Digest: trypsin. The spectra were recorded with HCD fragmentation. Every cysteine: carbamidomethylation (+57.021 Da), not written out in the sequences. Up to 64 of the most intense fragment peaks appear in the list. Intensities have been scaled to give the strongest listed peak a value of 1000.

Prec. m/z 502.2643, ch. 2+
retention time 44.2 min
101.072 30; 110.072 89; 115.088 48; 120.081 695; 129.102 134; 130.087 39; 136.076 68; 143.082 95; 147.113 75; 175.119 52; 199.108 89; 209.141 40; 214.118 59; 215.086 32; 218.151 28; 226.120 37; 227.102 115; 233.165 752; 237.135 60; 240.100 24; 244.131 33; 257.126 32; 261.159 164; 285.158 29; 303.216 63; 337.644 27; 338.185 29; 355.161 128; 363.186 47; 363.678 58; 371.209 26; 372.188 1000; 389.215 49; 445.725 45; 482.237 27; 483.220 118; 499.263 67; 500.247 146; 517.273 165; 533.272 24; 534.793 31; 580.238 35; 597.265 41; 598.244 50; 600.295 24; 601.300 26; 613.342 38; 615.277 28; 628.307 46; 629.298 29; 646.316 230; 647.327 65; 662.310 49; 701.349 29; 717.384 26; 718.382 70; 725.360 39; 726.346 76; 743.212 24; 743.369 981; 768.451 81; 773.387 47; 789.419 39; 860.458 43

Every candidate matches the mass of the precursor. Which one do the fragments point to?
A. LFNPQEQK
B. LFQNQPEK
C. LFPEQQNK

Pick C, LFPEQQNK. Matching b and y ions: 5 for A, 6 for B and 8 for C.

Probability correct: 99%
Ions assigned: 101.072 imm. Q, 120.081 imm. F, 129.102 y1-H2O, 130.087 y1-NH3, 147.113 y1, 199.108 PE-CO internal, 227.102 PE internal, 233.165 a2, 244.131 y2-NH3, 257.126 QQ internal, 261.159 b2, 355.161 PEQ internal, 363.186 y6-H2O²⁺, 363.678 y6-NH3²⁺, 372.188 y6²⁺, 389.215 y3, 445.725 y7²⁺, 483.220 PEQQ internal, 499.263 y4-H2O, 500.247 y4-NH3, 517.273 y4, 597.265 PEQQN internal, 628.307 y5-H2O, 646.316 y5, 725.360 b6-H2O, 726.346 b6-NH3, 743.369 b6